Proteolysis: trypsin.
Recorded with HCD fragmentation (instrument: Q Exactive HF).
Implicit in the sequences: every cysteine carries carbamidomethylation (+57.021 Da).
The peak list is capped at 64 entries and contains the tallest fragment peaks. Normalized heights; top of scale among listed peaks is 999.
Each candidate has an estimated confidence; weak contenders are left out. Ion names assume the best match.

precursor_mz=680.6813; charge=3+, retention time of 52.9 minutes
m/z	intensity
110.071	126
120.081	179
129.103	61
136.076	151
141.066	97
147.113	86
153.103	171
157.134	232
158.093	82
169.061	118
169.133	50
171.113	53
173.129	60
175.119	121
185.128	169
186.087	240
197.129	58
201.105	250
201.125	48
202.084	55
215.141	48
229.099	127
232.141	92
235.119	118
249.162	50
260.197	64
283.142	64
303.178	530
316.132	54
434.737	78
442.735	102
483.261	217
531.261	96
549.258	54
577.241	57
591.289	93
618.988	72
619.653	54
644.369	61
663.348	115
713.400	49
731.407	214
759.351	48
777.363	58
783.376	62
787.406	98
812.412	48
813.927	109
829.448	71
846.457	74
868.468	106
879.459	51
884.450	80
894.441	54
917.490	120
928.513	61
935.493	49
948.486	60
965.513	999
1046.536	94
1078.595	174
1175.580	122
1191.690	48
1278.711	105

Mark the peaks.
110.07 (imm(H)) | 120.08 (imm(F)) | 158.09 (a2) | 169.06 (b2-NH3) | 173.13 (int. SL-CO) | 175.12 (y1) | 186.09 (b2) | 201.11 (int. PM-CO) | 201.13 (int. SL) | 202.08 (int. SN) | 229.10 (int. PM) | 235.12 (int. PH) | 283.14 (b3) | 303.18 (y2) | 316.13 (int. PMS) | 434.74 (y7++) | 483.26 (y8++) | 577.24 (int. PMSNF) | 618.99 (y16+++) | 644.37 (y5) | 663.35 (int. PHSLLD) | 713.40 (y12++) | 731.41 (y6) | 813.93 (y14++) | 868.47 (y7) | 879.46 (y15++) | 948.49 (y8-NH3) | 965.51 (y8) | 1078.60 (y9) | 1191.69 (y10) | 1278.71 (y11)

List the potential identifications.
ANPMSNFSLLPHSLLDQR (very high, 99%)